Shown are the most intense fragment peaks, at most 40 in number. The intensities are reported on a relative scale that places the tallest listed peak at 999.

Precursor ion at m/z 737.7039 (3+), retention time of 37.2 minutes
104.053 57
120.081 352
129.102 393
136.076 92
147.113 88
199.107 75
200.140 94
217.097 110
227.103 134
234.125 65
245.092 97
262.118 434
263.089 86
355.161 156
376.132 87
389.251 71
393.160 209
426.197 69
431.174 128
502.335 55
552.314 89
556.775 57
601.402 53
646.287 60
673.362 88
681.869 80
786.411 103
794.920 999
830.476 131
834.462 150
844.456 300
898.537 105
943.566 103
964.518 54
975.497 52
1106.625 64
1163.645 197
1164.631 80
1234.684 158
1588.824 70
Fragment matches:
  147.11 y1
  389.25 y3
  502.34 y4
  601.40 y5
  830.48 y7
  943.57 y8
  1106.63 y9
  1163.65 y10
  1234.68 y11
  681.87 y12++
  1588.82 y14
  794.92 y14++
  844.46 y15++
  975.50 y17++
  262.12 b2
  393.16 b3
  129.10 y1-H2O
  673.36 y12-NH3++
  786.41 y14-NH3++
  245.09 b2-NH3
  376.13 b3-NH3
  234.13 a2
  199.11 int(PE-CO)
  227.10 int(PE)
  263.09 int(MM)
  355.16 int(PEQ)
  426.20 int(PEQA)
  646.29 int(PEQAGY)
  104.05 M immonium
  120.08 F immonium
  136.08 Y immonium
Call: FNMMVPEQAGYINDVLNKK [0.99]
Elemental formula: C98H155N25O29S2
Theoretical neutral mass: 2210.0864 Da
Error: +1.6 ppm
Explained intensity: 85%
Termini: one end was not made by the enzyme
Residues the ladder does not order: F1-N2, P6-E7, N13-D14, N17-K18

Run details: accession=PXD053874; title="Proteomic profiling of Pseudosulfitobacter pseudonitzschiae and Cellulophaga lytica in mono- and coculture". The study covers Cellulophaga lytica and Pseudosulfitobacter pseudonitzschiae. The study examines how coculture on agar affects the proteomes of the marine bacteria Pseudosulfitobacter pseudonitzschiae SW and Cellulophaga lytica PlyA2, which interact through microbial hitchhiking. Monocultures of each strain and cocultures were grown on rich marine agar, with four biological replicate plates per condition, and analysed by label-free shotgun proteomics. Recorded for this sample: material: cells from agar colonies; medium: RMAR agar (1.2% agar). The proteins were cleaved with trypsin. The fragmentation method was HCD, and the measurements were made on Orbitrap Exploris 480.